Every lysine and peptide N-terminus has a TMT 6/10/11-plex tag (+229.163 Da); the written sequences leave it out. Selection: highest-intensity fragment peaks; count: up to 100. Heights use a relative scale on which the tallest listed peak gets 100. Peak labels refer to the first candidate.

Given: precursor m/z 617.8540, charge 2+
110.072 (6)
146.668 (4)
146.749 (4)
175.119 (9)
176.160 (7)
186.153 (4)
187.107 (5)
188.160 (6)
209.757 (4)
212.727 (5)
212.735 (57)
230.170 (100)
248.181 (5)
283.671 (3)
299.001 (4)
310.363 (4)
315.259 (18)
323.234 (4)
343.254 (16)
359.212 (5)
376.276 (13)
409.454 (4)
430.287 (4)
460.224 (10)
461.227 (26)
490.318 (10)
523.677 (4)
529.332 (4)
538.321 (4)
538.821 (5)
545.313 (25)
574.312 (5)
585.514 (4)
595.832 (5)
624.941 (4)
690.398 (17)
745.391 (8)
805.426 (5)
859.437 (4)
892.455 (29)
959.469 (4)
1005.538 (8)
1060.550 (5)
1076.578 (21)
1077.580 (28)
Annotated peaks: [(230.17, "tag ion"), (315.26, "a1"), (343.25, "b1"), (376.28, "y1"), (430.29, "b2"), (490.32, "y2"), (545.31, "b3"), (690.40, "y4"), (745.39, "b5"), (805.43, "y5"), (859.44, "b6"), (892.46, "y6")]
Candidate peptides: {"ISDAENK": "very strong, 99%"}
Modifications: only the fixed ones | Formula: C47[13C]8H93N11[15N]2O18 | Theoretical neutral mass: 1233.6971 Da | Explained intensity: 48% | Bond coverage: 5 of 6 | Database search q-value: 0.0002 | Source protein: Titin (TTN, A0A5F5PKC5) | Taxon: Equus caballus | Observed mass: 1233.693 Da | Residues whose order the peaks leave open: A4-E5

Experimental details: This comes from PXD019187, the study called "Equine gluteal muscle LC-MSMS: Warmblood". The sample was obtained from Equus caballus. The sample: strain: Warmblood; material: gluteus medius muscle; mixed groups: myofibrillar myopathy and control horses in one TMT10 set; extract: RIPA buffer protein extract, tryptic peptides. Protein cleavage by trypsin. Acquired on Q Exactive HF.